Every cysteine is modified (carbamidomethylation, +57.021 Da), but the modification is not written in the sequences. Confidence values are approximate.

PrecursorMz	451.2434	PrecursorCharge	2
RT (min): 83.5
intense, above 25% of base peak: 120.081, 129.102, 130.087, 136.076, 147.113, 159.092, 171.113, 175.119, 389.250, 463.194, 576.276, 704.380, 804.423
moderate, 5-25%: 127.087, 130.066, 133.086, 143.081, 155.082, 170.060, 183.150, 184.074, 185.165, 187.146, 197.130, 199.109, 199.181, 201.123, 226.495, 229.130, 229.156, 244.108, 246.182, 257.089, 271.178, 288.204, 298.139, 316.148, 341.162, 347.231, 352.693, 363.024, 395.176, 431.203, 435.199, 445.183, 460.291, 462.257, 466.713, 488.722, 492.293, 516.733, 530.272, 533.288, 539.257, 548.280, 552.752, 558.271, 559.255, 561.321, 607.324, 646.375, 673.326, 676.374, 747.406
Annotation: a2 127.087, y1-18 129.102, y1-17 130.087, y1 147.113, b2 155.082, imm(W) 159.092, y2-17 229.156, y2 246.182, int(VDT-18) 298.139, int(VDT) 316.148, b3 341.162, y3 347.231, y4 462.257, y5 561.321, y6 747.406, y7 804.423
Leading candidate: PGWVDTVK
Probability: 99%
Modified residues: none
Chemical formula: C42H64N10O12
Error: +1.9 ppm
Measured neutral mass: 900.472 Da
Cleavage: one end was not made by the enzyme
Order not shown by the fragments: none

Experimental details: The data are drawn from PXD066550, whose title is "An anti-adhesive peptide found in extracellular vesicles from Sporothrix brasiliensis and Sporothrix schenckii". In terms of species, the sample is from Sporothrix sp. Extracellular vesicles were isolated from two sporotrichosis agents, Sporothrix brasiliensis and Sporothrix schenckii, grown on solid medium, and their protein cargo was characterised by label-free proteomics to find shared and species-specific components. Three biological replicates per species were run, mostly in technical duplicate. Peptides were produced with trypsin as the protease. The spectra come from Orbitrap Exploris 480, and fragmentation was by HCD.